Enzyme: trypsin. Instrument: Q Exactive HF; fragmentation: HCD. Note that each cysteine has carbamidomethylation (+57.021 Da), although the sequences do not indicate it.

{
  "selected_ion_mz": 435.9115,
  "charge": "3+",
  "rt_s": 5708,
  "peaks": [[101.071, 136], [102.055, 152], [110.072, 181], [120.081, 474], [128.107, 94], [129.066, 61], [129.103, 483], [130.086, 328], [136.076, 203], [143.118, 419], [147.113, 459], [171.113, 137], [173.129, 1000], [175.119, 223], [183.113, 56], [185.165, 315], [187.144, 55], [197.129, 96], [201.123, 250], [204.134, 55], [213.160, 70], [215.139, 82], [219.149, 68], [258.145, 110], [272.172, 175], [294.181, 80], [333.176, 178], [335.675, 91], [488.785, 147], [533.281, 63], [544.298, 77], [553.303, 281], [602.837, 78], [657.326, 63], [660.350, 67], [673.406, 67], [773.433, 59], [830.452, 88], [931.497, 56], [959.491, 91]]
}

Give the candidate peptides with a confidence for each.
TVEIRNFLGEK [99%]

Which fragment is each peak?
102.055: Imm-E
120.081: Imm-F
129.103: y1-H2O
130.086: y1-NH3
143.118: internal LG-CO
147.113: y1
171.113: internal LG
173.129: a2
183.113: b2-H2O
201.123: b2
258.145: y2-H2O
333.176: y3
488.785: y8++
544.298: y9-H2O++
553.303: y9++
602.837: y10++